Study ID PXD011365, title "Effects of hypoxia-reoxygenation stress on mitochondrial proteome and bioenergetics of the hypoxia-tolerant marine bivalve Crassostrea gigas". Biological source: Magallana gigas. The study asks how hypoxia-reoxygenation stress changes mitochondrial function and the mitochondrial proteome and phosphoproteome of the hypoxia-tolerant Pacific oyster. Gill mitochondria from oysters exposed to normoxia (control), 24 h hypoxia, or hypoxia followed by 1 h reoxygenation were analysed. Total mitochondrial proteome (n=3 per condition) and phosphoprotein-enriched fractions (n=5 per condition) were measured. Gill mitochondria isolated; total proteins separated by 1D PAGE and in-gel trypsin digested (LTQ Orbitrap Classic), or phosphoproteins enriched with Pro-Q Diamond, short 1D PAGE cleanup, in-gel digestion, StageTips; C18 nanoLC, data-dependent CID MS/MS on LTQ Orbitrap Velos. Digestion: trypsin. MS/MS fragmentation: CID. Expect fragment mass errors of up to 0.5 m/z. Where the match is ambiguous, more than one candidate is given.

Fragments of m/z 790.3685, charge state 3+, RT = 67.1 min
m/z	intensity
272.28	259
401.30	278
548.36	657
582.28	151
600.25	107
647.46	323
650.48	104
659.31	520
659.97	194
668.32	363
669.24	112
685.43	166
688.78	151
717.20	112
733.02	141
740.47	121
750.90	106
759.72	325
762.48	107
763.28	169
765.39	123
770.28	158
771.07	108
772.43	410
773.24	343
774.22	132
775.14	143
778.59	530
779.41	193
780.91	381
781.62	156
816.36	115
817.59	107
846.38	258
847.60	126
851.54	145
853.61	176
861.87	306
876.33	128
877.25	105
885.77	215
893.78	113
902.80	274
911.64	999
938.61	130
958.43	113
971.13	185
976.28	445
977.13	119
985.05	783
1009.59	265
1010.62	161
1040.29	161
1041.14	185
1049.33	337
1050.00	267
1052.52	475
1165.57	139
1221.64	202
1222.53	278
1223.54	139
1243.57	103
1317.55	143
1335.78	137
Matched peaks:
  272.28 y2
  401.30 y3
  548.36 y4
  582.28 b5-H2O
  600.25 b5
  647.46 y5
  650.48 b12-H2O^2+
  659.31 b12^2+
  750.90 b14-H2O^2+
  759.72 b14^2+
  763.28 b6
  851.54 y7
  861.87 b16^2+
  885.77 y16^2+
  911.64 b17^2+
  938.61 y8
  958.43 b9-H2O
  976.28 b18-H2O^2+
  985.05 b18^2+
  1049.33 b19^2+
  1052.52 y9
  1165.57 y10
  1317.55 b12
ID: EPQNMYGGVNNINSGFVFEPR, 99%
Modified residues: none; Molecular formula: C104H153N29O33S; Calculated mass: 2368.0906 Da; Bonds covered: 10 of 20; Observed mass: 2368.084 Da